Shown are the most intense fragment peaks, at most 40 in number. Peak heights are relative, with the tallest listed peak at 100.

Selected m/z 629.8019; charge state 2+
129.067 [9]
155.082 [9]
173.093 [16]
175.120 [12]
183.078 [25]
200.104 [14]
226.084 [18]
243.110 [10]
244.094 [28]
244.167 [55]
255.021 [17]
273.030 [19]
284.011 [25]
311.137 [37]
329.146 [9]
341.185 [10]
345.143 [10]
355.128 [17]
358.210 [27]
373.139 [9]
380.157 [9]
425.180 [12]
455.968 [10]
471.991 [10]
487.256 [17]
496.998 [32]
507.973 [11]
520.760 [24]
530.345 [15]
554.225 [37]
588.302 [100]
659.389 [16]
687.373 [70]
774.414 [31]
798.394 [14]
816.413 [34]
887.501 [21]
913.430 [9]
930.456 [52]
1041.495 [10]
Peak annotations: 244.167 is y(2), 358.210 is y(3), 487.256 is y(4), 588.302 is y(5), 687.373 is y(6), 816.413 is y(7), 930.456 is y(8), 329.146 is b(3), 341.185 is y(3)-NH3, 913.430 is y(8)-NH3, 1041.495 is y(9)-NH3, 520.760 is y(9)-H2O^2, 183.078 is b(2)-H2O, 311.137 is b(3)-H2O, 425.180 is b(4)-H2O, 554.225 is b(5)-H2O, 173.093 is a(2), 200.104 is internal AQ, 226.084 is internal NE-H2O, 243.110 is internal QN, 244.094 is internal NE, 345.143 is internal TEN
Peptide call: EAQNEVTENPK
Posterior probability: 0.99
Chemical formula: C51H83N15O22
Calculated mass: 1257.5837 Da
Error: +4.4 ppm
Explained intensity: 69%
Bond coverage: 7 of 10
Protein's organism: Homo sapiens
Neutral mass: 1257.589 Da

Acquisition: The sample originates from Homo sapiens. Fragmentation | HCD.